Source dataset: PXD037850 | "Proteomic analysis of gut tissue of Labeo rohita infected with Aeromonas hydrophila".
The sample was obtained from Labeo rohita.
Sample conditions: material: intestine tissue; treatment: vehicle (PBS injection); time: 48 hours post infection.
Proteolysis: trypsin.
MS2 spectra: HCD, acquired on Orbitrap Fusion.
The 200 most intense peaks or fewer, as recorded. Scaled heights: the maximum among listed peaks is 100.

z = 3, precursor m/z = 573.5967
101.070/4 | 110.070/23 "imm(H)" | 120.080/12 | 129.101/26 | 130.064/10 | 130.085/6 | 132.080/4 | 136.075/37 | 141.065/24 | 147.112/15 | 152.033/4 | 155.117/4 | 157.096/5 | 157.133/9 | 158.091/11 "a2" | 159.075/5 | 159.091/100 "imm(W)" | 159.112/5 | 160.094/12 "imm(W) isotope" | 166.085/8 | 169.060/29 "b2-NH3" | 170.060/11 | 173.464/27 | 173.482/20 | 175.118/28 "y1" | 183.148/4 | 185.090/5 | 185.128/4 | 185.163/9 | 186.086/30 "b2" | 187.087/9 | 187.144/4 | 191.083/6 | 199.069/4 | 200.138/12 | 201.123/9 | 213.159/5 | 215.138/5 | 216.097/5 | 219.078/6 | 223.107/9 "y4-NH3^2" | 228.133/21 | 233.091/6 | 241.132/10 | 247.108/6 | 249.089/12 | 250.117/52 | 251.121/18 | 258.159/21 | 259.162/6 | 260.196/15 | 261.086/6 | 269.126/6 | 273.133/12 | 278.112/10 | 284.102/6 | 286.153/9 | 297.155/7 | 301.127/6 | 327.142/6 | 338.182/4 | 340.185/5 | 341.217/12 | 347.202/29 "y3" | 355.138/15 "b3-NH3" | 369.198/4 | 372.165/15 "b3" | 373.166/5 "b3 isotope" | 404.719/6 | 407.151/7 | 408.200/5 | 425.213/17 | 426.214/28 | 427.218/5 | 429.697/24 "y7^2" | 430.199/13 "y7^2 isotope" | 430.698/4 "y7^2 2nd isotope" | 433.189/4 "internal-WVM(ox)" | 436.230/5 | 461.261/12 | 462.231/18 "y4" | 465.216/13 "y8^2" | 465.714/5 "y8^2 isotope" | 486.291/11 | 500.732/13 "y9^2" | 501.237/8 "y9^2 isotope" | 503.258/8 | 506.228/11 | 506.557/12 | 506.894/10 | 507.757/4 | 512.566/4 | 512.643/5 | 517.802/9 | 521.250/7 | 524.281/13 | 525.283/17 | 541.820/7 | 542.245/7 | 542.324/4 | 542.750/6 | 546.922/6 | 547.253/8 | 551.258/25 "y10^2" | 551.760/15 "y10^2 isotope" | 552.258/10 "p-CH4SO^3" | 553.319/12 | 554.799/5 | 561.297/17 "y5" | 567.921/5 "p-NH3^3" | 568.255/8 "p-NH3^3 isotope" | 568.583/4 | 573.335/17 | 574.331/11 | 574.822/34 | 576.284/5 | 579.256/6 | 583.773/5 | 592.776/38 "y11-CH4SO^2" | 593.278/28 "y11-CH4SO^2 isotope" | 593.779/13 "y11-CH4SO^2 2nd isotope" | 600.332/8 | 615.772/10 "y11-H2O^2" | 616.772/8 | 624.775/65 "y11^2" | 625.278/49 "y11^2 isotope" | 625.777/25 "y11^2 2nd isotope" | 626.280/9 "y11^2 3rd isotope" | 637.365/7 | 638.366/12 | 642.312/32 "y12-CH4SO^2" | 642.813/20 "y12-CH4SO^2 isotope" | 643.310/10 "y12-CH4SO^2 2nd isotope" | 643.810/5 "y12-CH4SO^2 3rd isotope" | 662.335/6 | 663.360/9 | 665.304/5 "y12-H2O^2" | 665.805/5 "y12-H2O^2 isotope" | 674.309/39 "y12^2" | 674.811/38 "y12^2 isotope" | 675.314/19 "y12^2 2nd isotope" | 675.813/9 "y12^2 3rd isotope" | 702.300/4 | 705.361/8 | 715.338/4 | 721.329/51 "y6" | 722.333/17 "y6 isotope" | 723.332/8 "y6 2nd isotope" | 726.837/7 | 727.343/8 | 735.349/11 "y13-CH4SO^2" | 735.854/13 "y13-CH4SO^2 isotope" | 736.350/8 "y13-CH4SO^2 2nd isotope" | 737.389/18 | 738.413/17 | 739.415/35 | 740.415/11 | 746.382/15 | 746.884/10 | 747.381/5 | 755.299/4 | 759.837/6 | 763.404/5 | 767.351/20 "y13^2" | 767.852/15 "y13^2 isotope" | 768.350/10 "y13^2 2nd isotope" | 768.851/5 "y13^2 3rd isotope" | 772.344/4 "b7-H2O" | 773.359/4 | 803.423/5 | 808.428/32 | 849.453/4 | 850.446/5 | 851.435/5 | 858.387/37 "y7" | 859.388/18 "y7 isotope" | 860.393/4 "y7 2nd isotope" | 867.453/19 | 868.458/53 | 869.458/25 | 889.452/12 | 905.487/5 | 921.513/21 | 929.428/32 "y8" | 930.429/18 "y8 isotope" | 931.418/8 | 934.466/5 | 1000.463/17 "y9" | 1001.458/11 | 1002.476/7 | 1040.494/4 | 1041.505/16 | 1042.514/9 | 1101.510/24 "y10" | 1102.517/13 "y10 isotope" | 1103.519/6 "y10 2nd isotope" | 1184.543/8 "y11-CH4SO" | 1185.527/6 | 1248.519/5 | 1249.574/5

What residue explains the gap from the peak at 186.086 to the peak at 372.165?
gap=186.079; residue=tryptophan (W); residue mass=186.079

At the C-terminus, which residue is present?
Arginine (R).

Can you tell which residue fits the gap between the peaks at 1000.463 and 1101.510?
The step is 101.047; threonine (T) has residue mass 101.048 and matches it.

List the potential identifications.
ANWVM(ox)TAAHC(cam)VDTAR
ID confidence: very high
Next best: none

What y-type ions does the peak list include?
y1, y3, y4, y5, y6, y7, y8, y9, y10, y11, y12 and y13.

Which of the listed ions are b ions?
b2 and b3.